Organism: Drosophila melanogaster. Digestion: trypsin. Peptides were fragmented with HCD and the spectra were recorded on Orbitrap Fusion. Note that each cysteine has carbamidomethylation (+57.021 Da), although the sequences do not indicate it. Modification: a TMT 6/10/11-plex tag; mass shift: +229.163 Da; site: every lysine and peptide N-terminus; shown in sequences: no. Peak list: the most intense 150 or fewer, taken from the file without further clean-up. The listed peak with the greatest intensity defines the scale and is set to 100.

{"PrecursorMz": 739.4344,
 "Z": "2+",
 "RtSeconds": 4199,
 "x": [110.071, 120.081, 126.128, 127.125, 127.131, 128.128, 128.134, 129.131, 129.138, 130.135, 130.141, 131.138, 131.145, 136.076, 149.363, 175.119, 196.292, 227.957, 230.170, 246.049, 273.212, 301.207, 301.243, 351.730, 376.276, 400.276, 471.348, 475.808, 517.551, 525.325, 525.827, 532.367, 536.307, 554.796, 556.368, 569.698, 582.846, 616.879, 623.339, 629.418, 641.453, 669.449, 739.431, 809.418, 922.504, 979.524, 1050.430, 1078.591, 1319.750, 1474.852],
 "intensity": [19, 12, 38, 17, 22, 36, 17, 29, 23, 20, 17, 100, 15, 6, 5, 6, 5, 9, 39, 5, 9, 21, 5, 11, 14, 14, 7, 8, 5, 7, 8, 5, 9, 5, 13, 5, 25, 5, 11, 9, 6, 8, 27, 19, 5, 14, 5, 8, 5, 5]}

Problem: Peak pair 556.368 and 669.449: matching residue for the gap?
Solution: The separation is 113.081, consistent with leucine or isoleucine (L/I) at residue mass 113.084.

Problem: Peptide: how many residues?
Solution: 9 residues.

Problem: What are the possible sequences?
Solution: AVVGIWSCK
Est. probability: 99%

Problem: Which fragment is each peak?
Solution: tag reporter at 126.128, tag reporter at 127.125, tag reporter at 127.131, tag reporter at 128.128, tag reporter at 128.134, tag reporter at 129.131, tag reporter at 129.138, tag reporter at 130.135, tag reporter at 130.141, tag reporter at 131.138, tag reporter at 131.145, tag ion at 230.170, a1 at 273.212, b1 at 301.207, y1 at 376.276, b2 at 400.276, a3 at 471.348, y2 at 536.307, b4 at 556.368, y3 at 623.339, a5 at 641.453, b5 at 669.449, parent 2+ at 739.431, y4 at 809.418, y5 at 922.504, y6 at 979.524, y7 at 1078.591

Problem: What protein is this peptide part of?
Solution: Large ribosomal subunit protein eL43 (RpL37A, Q9VMU4), residues 50 to 58.

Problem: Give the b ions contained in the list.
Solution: b1, b2, b4 and b5.